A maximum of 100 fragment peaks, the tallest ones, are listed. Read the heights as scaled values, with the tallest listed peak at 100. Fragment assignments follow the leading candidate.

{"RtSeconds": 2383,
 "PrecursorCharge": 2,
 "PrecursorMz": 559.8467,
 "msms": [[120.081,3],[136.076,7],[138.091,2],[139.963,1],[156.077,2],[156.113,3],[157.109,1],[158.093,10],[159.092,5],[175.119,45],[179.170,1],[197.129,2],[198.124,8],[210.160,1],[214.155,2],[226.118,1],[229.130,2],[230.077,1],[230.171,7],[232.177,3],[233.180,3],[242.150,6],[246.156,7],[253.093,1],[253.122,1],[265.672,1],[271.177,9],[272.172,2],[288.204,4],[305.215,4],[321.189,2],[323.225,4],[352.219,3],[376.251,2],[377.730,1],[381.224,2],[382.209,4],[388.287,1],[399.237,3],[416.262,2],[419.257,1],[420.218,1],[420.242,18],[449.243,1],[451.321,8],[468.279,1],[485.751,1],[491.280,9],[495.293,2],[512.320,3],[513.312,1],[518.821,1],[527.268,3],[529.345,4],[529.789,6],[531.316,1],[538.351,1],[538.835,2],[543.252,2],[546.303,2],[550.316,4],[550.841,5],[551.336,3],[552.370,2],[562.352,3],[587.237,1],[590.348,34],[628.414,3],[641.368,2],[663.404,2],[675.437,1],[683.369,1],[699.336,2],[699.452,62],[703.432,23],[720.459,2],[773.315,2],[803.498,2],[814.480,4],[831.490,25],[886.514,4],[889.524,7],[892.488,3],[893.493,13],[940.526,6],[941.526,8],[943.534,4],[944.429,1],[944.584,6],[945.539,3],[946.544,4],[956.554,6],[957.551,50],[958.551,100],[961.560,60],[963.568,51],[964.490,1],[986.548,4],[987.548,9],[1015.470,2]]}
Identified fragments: 699.452 [y_6]; 175.119 [y_1]; 590.348 [b_3]; 831.490 [b_5]; 703.432 [b_4]; 420.242 [b_1]; 158.093 [y_1-NH3]; 271.177 [y_2-NH3]; 491.280 [b_2]; 550.841 [precursor-H2O²⁺]; 305.215 [cleaved tag]; 529.345 [y_4]; 288.204 [y_2]; 512.320 [y_4-NH3]; 562.352 [a_3]; 399.237 [y_3-NH3]; 551.336 [precursor-NH3²⁺]; 628.414 [y_5]; 416.262 [y_3]; 803.498 [a_5]; 675.437 [a_4]; 157.109 [y_1-H2O]
Rank 1: (tmtpro)-DAVLQLR, firm
Modifications: a TMTpro tag on the N-terminus | Precursor error: +0.8 ppm | Share of listed intensity explained: 36% | Cleavages seen: 6 of 6 | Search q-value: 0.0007 | Precursor neutral mass: 1117.679 Da

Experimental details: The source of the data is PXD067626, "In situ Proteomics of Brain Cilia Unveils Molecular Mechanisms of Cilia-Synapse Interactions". Sample source (organism): Mus musculus. The sample: extract: streptavidin-enriched biotinylated proteins; fraction: fraction 7. Peptides were generated by digestion with trypsin. Fragmented by HCD.